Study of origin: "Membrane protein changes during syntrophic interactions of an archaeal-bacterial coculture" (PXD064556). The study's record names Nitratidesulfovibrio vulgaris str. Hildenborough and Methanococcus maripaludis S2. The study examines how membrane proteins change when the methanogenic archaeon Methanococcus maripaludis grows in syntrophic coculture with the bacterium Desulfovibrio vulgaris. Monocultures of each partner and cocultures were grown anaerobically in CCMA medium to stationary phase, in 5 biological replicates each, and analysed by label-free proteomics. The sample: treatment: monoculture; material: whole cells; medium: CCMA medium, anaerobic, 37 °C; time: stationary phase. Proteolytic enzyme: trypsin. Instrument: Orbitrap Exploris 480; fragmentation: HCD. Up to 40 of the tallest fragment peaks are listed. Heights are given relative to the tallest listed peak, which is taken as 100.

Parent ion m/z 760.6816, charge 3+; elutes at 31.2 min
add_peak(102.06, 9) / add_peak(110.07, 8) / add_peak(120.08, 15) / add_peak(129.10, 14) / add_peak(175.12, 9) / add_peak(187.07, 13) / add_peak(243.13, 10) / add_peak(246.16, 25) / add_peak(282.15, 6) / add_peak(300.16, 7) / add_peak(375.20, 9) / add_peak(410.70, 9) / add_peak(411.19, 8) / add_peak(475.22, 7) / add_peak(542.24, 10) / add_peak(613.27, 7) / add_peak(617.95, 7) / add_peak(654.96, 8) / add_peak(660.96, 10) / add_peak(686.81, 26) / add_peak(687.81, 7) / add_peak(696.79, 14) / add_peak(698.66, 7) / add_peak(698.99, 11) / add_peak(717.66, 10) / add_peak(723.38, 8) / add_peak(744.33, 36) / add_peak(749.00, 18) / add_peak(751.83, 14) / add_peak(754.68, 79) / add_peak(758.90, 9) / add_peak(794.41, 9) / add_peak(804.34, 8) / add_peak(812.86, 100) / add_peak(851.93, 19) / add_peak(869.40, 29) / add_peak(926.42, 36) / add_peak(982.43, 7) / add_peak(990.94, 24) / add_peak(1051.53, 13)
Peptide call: EGLENIHDFFEESSRDEAR (confidence 99%)
Modifications: none
Molecular formula: C96H142N28O37
Calculated mass: 2279.0091 Da
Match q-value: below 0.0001
Protein's organism: Methanococcus maripaludis
Precursor neutral mass: 2279.023 Da
Order not shown by the fragments: F10-E11, S13-D16
Ions assigned: 175.12 y1 | 246.16 y2 | 375.20 y3 | 410.70 y7²⁺ | 475.22 y8²⁺ | 613.27 y10²⁺ | 686.81 y11²⁺ | 744.33 y12²⁺ | 812.86 y13²⁺ | 869.40 y14²⁺ | 926.42 y15²⁺ | 990.94 y16²⁺ | 660.96 y16³⁺ | 698.66 y17³⁺ | 717.66 y18³⁺ | 187.07 b2 | 300.16 b3 | 804.34 y13-NH3²⁺ | 982.43 y16-NH3²⁺ | 282.15 b3-H2O | 411.19 b4-H2O | 102.06 a1 | 754.68 p-H2O³⁺ | 243.13 int LE | 110.07 imm(H) | 120.08 imm(F) | 698.99 y17³⁺+i